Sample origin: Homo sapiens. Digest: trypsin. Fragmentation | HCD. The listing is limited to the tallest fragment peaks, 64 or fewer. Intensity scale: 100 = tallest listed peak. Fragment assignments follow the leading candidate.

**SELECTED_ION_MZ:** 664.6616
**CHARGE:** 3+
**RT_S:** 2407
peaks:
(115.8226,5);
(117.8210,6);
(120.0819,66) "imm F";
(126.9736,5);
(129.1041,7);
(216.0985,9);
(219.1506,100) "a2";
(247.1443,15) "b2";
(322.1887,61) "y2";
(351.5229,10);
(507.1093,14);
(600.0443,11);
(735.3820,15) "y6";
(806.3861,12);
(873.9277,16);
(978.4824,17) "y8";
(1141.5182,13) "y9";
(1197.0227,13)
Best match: FVEVM[+15.9949]TKYNEAQVDFR 0.90
PTMs: oxidation on M5
Chemical formula: C89H134N22O28S
Monoisotopic mass: 1990.9459 Da
Precursor error: +8.6 ppm
Protein match: Syntaxin-3 (STX3, Q13277)
Location: 127-142
Species: Homo sapiens
Precursor neutral mass: 1990.963 Da